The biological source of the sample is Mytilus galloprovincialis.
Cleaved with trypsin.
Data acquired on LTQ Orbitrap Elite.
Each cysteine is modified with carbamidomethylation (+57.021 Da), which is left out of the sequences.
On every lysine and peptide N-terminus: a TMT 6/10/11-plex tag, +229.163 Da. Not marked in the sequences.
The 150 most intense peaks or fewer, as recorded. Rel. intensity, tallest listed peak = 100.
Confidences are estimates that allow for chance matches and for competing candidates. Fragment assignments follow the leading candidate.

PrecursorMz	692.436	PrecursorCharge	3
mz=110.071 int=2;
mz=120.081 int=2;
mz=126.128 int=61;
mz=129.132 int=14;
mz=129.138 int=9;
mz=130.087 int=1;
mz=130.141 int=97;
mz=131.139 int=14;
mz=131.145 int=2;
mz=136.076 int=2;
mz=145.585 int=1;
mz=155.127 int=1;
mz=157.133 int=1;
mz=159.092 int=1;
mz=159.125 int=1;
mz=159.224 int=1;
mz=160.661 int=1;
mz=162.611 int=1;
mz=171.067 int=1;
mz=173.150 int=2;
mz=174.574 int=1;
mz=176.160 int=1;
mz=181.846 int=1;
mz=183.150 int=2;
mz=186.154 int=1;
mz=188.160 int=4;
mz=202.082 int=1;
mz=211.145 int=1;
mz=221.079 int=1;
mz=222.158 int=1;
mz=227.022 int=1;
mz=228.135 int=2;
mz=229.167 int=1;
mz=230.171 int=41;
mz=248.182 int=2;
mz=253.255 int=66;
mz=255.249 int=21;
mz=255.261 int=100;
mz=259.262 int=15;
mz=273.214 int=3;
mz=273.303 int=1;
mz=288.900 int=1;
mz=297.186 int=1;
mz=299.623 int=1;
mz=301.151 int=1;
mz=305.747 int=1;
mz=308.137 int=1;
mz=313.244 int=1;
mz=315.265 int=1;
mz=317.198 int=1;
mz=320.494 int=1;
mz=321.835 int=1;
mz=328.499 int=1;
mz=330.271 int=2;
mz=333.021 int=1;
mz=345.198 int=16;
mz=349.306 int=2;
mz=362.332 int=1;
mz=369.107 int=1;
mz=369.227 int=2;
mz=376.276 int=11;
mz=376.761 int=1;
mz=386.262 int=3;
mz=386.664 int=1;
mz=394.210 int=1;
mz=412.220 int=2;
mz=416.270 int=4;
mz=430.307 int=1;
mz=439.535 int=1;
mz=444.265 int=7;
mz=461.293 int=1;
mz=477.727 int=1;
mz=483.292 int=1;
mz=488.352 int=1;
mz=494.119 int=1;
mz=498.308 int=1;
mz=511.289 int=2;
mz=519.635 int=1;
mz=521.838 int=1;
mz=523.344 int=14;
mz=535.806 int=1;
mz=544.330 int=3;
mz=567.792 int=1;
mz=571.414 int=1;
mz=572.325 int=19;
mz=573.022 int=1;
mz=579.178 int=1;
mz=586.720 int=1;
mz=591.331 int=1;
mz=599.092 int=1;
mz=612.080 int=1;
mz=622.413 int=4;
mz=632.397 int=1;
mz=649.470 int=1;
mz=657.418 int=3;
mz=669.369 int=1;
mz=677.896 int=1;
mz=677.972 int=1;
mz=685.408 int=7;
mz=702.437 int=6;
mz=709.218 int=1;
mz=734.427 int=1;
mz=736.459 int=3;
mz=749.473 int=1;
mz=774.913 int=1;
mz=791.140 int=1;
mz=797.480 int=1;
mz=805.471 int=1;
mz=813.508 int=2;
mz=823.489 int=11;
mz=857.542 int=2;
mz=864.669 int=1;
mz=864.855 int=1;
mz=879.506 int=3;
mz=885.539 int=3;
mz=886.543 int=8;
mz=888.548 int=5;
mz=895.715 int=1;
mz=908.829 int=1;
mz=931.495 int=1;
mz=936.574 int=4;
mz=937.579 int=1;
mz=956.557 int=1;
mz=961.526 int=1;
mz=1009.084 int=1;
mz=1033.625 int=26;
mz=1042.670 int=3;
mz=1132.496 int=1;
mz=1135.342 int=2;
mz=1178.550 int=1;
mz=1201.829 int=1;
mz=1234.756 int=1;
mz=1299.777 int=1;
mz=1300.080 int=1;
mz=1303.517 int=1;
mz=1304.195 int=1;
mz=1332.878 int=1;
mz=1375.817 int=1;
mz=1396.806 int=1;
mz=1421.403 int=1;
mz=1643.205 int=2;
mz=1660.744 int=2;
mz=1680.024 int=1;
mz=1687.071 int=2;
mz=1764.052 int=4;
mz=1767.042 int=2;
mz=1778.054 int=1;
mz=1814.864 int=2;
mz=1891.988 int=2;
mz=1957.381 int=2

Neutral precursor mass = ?
Neutral mass: 2074.286 Da; formula: (m/z − 1.00728) × 3.

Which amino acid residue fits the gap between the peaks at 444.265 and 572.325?
The spacing comes out at 128.060. That corresponds to glutamine (Q), residue mass 128.059.

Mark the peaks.
376.28 y1+ +K, 523.34 y2+ +F, 622.41 y3+ +V, 736.46 y4+ +N, 823.49 y5+ +S, 936.57 y6+ +L, 1033.63 y7+ +P, 345.20 b1+ +D, 444.27 b2+ +V, 572.33 b3+ +Q, 685.41 b4+ +L, 1042.67 b5+ +K, 521.84 b5++, 805.47 y5-H2O+, 857.54 y11-NH3++, 416.27 a2+, 544.33 a3+, 657.42 a4+, 301.15 SNV internal, 412.22 PLSN internal, 511.29 PLSNV internal, 120.08 F immonium, 230.17 cleaved tag, 126.13 tag reporter, 129.13 tag reporter, 129.14 tag reporter, 130.14 tag reporter, 131.14 tag reporter, 131.15 tag reporter, 937.58 y6+ isotope

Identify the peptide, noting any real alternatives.
DVQLKPLSNVFK - very high, 99%

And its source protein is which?
Matrix metalloproteinase-14 (Membrane-inserted) (MGAL_10B067316, A0A8B6FQS1), residues 44 to 55.

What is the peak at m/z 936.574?
The signal at m/z 936.574 corresponds to y6+, namely the last 6 residues (LSNVFK), charge 1+.